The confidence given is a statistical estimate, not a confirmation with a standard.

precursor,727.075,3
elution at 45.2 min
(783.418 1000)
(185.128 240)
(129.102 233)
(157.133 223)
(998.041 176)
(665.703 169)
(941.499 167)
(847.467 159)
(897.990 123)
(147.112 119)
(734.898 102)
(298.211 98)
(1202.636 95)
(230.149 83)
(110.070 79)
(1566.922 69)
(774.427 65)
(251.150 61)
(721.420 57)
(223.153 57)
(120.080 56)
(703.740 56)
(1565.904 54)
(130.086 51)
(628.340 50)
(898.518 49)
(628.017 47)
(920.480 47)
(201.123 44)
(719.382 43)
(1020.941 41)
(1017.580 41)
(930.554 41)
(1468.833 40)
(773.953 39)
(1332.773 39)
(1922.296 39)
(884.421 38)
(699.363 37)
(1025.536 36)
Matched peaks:
- y1+, 147.11
- y13++, 734.90
- y14++, 783.42
- y15++, 847.47
- y16++, 897.99
- y17++, 941.50
- y18++, 998.04
- y18+++, 665.70
- b2+, 185.13
- b3+, 298.21
- y1-H2O+, 129.10
- y1-NH3+, 130.09
- a2+, 157.13
- internal-LS, 201.12
- internal-TK, 230.15
- F immonium, 120.08
Sequence: AILSTKPPGTFLLRFSESSK (confidence 90%)
Explained intensity: 71%
Bond coverage: 7 of 19
Neutral mass: 2178.203 Da

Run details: The sample derives from Homo sapiens. Protease: trypsin. Fragmentation | HCD.